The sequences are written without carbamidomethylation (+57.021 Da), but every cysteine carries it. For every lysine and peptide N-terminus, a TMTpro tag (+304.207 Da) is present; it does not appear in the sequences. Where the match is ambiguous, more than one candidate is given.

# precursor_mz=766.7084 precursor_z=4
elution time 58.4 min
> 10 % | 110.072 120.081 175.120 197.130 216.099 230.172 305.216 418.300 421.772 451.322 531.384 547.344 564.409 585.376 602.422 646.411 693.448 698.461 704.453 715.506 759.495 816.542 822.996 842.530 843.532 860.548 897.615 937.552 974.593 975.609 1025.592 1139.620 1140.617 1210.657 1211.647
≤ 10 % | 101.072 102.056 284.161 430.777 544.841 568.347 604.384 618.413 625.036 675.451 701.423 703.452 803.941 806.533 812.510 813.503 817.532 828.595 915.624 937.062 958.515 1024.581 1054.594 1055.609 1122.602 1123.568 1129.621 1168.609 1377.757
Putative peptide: LLALLSLGEVGHHIDLSGQLELK (confidence 99%)
Monoisotopic mass: 3062.7989 Da
Error: +1.8 ppm
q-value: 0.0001
From protein: Cullin-associated NEDD8-dissociated protein 1 (Cand1, Q6ZQ38)
Protein's organism: Mus musculus
Observed mass: 3062.804 Da
Explained peaks:
| m/z | ion |
|---|---|
| 451.322 | y1 |
| 715.506 | b4 |
| 602.422 | b3 |
| 564.409 | y2 |
| 693.448 | y3 |
| 418.300 | b1 |
| 531.384 | b2 |
| 974.593 | y6-17 |
| 305.216 | whole tag |
| 822.996 | b13^2+ |
| 897.615 | b6-18 |
| 110.072 | H immonium |
| 937.062 | b15^2+ |
| 101.072 | Q immonium |
| 828.595 | b5 |
| 806.533 | y4 |
| 915.624 | b6 |
| 625.036 | b15^3+ |
| 102.056 | E immonium |
| 701.423 | y10-18^2+ |

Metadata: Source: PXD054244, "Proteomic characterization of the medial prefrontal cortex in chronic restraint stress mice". In terms of species, the sample is from Mus musculus. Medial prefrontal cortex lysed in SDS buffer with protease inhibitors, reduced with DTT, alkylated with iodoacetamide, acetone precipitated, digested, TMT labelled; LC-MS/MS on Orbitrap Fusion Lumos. Sample conditions: material: medial prefrontal cortex. The proteins were cleaved with trypsin. Instrument: Orbitrap Fusion Lumos.